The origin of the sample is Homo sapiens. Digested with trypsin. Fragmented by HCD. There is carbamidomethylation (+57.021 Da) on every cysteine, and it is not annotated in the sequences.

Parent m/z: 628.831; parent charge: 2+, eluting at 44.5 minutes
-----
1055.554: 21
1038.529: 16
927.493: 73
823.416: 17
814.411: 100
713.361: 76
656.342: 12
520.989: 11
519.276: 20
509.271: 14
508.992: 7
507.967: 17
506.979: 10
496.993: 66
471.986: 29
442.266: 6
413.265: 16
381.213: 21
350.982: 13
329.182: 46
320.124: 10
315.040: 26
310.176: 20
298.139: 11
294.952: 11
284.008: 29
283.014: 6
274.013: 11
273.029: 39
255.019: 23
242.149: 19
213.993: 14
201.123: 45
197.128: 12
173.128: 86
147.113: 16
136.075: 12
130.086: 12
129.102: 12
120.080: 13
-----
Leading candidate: SLQLTGFQAYK selected as M+1
Reliability: 0.90
Alternative assignments: none
Formula: C58H90N14O17; Monoisotopic mass: 1254.6608 Da; Share of listed intensity explained: 63%; From protein: Vacuolar protein sorting-associated protein 11 homolog (VPS11, Q9H270); Taxon: Homo sapiens; Order not shown by the fragments: S1-L2
What each peak is: 120.080 (Imm-F), 129.102 (y1-H2O), 130.086 (y1-NH3), 136.075 (Imm-Y), 147.113 (y1), 173.128 (a2), 201.123 (b2), 242.149 (LQ internal), 310.176 (y2), 329.182 (b3), 381.213 (y3), 442.266 (b4), 509.271 (y4), 519.276 (y9-H2O++), 656.342 (y5), 713.361 (y6), 814.411 (y7), 927.493 (y8), 1038.529 (y9-NH3), 1055.554 (y9)